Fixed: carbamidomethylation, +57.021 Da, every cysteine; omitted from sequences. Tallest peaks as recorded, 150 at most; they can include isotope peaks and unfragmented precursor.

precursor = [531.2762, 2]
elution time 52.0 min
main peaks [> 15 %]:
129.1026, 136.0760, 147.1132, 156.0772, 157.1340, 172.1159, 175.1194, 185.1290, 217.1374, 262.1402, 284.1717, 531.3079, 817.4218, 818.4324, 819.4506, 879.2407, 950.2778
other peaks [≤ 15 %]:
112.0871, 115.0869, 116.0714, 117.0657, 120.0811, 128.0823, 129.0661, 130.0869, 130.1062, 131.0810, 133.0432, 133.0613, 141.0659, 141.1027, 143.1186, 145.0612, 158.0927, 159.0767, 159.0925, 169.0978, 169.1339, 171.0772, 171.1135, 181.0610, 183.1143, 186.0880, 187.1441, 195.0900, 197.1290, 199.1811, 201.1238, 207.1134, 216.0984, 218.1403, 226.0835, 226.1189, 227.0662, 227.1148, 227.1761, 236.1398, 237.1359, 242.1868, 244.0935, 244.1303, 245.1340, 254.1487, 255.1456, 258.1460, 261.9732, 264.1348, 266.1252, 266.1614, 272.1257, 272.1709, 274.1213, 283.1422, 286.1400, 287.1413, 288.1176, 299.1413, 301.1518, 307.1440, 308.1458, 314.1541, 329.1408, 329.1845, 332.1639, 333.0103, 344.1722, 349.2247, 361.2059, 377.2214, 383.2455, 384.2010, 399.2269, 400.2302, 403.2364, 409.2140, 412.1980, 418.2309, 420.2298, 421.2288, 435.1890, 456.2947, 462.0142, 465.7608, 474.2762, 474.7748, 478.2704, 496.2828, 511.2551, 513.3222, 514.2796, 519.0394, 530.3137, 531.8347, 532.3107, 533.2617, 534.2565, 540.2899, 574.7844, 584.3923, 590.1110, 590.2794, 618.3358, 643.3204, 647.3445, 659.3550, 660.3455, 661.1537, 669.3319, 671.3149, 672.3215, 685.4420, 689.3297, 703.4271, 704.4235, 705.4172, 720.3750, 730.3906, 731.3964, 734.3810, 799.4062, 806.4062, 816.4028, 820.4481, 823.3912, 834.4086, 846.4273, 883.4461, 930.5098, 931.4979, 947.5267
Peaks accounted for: y1 at 147.1132 | y2 at 284.1717 | y3 at 383.2455 | y5 at 659.3550 | y6 at 730.3906 | y7 at 817.4218 | y7^2 at 409.2140 | y8 at 930.5098 | y8^2 at 465.7608 | b2 at 245.1340 | b3 at 332.1639 | y1-H2O at 129.1026 | y1-NH3 at 130.0869 | y2-H2O at 266.1614 | y7-H2O at 799.4062 | b3-H2O at 314.1541 | a2 at 217.1374 | int SAE at 288.1176 | int SAEF at 435.1890 | imm F at 120.0811 | y1-H2O iso1 at 130.1062 | a2 iso1 at 218.1403 | y6 iso1 at 731.3964 | y7 iso1 at 818.4324
Proposed peptide: MLSAEFVHK (99%)
Calculated monoisotopic mass: 1060.5376 Da | Cleavages seen: 7 of 8 | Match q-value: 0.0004 | Organism: Bombyx mori | Observed mass: 1060.538 Da

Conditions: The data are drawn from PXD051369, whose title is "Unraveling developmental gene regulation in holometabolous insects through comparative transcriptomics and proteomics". Sample species: Bombyx mori. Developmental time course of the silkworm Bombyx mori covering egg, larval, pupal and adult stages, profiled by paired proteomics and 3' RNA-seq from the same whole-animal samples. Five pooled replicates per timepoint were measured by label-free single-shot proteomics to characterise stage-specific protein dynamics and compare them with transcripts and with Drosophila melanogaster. Recorded for this sample: material: whole animal; time: pupa, day 3 post-pupation; stage: pupa. The proteins were cleaved with trypsin. Run on Orbitrap Exploris 480, fragmented with HCD.